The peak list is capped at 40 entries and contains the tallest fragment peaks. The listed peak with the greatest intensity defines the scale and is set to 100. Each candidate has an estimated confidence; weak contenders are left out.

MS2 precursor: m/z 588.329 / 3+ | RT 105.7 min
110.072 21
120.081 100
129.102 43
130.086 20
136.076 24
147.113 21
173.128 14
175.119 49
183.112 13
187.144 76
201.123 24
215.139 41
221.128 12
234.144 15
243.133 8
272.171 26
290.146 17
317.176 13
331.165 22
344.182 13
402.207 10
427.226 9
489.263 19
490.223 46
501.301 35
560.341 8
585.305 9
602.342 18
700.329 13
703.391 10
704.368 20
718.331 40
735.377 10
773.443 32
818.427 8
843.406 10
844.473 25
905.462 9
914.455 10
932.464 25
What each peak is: y1+ +K at 147.113; y2+ +S at 234.144; y5+ +PGL at 501.301; y8+ +TEL at 844.473; y1-H2O+ at 129.102; y1-NH3+ at 130.086; b5-NH3+ at 585.305; int(TEL) at 344.182; immonium F at 120.081
Possible sequences:
1) QIFNVVFATELPGLSK - very likely
Modified residues: none
Calculated monoisotopic mass: 1761.9665 Da
Intensity explained: 30%
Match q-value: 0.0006
From protein: Uncharacterized protein LOC413056 (LOC413056, A0A7M7MY60)
Residues: 178-193
Neutral mass: 1761.965 Da
Order not fixed by the main ion series: Q1-A8, T9-L11, P12-L14

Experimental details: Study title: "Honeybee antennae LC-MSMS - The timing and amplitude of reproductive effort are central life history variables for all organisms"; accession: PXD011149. The biological material was derived from Apis mellifera. Cleaved with trypsin. Spectra from Q Exactive.